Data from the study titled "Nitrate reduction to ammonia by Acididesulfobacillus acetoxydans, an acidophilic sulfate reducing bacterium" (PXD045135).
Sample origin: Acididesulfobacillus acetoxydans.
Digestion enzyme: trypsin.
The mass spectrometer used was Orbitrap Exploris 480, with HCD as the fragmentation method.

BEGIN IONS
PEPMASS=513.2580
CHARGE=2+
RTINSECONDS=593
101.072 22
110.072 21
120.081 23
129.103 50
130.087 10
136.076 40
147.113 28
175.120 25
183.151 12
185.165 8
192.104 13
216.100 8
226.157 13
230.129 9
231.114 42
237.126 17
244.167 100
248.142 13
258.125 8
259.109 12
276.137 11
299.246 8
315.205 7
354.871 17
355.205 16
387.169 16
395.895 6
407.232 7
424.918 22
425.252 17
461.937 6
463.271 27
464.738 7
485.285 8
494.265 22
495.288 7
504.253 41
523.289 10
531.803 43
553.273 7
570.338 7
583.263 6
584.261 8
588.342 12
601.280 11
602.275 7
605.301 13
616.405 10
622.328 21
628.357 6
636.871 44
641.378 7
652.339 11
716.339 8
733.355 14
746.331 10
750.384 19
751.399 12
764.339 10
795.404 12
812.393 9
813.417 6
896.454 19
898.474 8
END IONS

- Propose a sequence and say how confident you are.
  QFQQSYPK - 99%

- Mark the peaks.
  147.113 = y1; 244.167 = y2; 407.232 = y3; 494.265 = y4; 622.328 = y5; 750.384 = y6; 276.137 = b2; 129.103 = y1-H2O; 130.087 = y1-NH3; 226.157 = y2-H2O; 605.301 = y5-NH3; 733.355 = y6-NH3; 258.125 = b2-H2O; 259.109 = b2-NH3; 387.169 = b3-NH3; 601.280 = b5-H2O; 764.339 = b6-H2O; 101.072 = a1; 248.142 = a2; 504.253 = prec-H2O++; 216.100 = int. QS; 120.081 = imm F; 136.076 = imm Y

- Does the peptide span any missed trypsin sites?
  No site was missed.

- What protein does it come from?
  HTH-type transcriptional regulator CysL (DEACI_1740, A0A8S0Y3Z1), residues 144 to 151.

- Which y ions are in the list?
  y1, y2, y3, y4, y5 and y6.